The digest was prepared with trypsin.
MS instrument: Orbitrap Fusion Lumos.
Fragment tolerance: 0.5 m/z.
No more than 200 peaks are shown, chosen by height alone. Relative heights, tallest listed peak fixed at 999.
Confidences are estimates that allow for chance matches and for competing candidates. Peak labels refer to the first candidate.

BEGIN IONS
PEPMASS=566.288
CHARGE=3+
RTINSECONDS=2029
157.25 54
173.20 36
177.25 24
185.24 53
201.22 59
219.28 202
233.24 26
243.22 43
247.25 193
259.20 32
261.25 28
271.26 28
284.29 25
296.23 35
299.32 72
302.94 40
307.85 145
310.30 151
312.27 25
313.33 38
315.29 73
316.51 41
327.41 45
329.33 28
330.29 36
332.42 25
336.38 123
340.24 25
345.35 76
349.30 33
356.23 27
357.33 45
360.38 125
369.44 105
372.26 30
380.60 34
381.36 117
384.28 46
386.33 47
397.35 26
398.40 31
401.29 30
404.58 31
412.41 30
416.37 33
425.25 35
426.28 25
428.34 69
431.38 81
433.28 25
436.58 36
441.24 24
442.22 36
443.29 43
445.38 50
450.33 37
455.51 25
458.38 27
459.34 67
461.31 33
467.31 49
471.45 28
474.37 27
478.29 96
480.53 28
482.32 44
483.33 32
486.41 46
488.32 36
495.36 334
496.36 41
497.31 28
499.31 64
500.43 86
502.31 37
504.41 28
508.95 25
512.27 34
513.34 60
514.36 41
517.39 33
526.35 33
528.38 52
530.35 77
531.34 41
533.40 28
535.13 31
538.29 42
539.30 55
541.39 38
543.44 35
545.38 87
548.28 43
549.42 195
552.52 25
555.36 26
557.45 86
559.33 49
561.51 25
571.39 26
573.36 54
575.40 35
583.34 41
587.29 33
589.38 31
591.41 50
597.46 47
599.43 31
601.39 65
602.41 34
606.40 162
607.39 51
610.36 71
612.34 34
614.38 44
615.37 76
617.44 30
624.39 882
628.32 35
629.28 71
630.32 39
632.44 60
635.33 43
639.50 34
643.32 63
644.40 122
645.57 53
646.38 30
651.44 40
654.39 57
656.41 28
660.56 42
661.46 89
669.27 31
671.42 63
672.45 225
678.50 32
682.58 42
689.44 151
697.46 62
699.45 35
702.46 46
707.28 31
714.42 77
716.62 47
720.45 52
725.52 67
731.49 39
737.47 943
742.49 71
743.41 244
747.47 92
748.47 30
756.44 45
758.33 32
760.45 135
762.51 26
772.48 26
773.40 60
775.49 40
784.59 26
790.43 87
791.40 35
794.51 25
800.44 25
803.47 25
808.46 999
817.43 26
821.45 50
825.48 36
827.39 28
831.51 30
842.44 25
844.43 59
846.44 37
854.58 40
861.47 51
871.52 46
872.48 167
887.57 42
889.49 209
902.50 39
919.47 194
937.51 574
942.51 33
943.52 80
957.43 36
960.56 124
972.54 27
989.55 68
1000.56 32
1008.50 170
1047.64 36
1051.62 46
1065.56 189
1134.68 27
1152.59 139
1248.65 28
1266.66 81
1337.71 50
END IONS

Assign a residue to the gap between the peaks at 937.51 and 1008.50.
It works out to 70.99, which fits alanine (A) (residue mass 71.04).

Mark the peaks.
{"310.30": "y2 +YK", "381.36": "y3 +A", "495.36": "y4 +N", "624.39": "y5 +E", "737.47": "y6 +L", "369.44": "y6²⁺", "808.46": "y7 +A", "937.51": "y8 +E", "1008.50": "y9 +A", "1065.56": "y10 +G", "1152.59": "y11 +S", "1266.66": "y12 +N", "1337.71": "y13 +A", "247.25": "b2 +VF", "360.38": "b3 +L", "431.38": "b4 +A", "545.38": "b5 +N", "632.44": "b6 +S", "689.44": "b7 +G", "760.45": "b8 +A", "889.49": "b9 +E", "960.56": "b10 +A", "478.29": "y4-NH3", "606.40": "y5-H2O", "672.45": "b7-NH3", "743.41": "b8-NH3", "872.48": "b9-NH3", "943.52": "b10-NH3", "219.28": "a2", "661.46": "a7", "790.43": "y15-H2O²⁺ or y7-H2O", "496.36": "y4 isotope"}

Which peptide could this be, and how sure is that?
VFLANSGAEALENAYK
Reliability: confident, 99%

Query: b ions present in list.
b2, b3, b4, b5, b6, b7, b8, b9 and b10.